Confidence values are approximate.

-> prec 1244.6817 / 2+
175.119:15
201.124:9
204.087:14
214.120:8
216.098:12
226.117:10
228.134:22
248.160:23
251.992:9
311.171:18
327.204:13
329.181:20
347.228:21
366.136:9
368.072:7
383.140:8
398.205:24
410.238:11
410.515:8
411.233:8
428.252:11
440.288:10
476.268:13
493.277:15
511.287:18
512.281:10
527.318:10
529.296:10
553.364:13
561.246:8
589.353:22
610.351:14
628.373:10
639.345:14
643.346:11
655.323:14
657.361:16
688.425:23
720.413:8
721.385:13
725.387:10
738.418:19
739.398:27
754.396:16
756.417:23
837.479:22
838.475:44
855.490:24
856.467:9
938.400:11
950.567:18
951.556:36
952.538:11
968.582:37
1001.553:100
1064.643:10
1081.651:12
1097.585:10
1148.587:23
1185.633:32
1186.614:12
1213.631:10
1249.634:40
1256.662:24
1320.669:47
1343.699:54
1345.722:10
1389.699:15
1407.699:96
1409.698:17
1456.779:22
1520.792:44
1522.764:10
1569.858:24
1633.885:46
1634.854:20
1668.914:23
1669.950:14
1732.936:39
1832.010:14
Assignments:
248.160  y2 +TK
347.228  y3 +V
476.268  y4 +E
589.353  y5 +L
688.425  y6 +V
1001.553  y9 +PTD
1148.587  y10 +M(ox)
1249.634  y11 +T
1320.669  y12 +A
1407.699  y13 +S
1520.792  y14 +L
1633.885  y15 +L
1732.936  y16 +V
1832.010  y17 +V
228.134  b2 +LN
329.181  b3 +T
529.296  b5 +SI
657.361  b6 +Q
756.417  b7 +V
855.490  b8 +V
968.582  b9 +L
1081.651  b10 +L
1185.633  y11-CH4SO
1343.699  y13-CH4SO
1389.699  y13-H2O
311.171  b3-H2O
398.205  b4-H2O
511.287  b5-H2O
639.345  b6-H2O
738.418  b7-H2O
739.398  b7-NH3
837.479  b8-H2O
838.475  b8-NH3
950.567  b9-H2O
951.556  b9-NH3
1064.643  b10-NH3
201.124  int. SI
216.098  int. NT
440.288  int. IQVV
Hits:
  LNTSIQVVLLSATM(ox)PTDVLEVTK | confident, 99%
Molecular formula: C109H190N26O37S | Error: -0.7 ppm | Cleavages seen: 17 of 22 | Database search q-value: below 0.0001 | Protein: Eukaryotic initiation factor 4A-II (EIF4A2, Q3SZ65) | Precursor neutral mass: 2487.349 Da
Probable co-eluting peptide: LNVTSTWNLASPLLSVNVDGTQR (2+), giving y1 175.119, b3 327.204, b4 428.252, y14 1456.779, y15 1569.858

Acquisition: Derived from Bos taurus. Sample details: strain: German Holstein; material: kidney cortex and medulla; medium: total mixed ration, 15% crude protein. Proteins were digested with trypsin. The instrument was Q Exactive HF.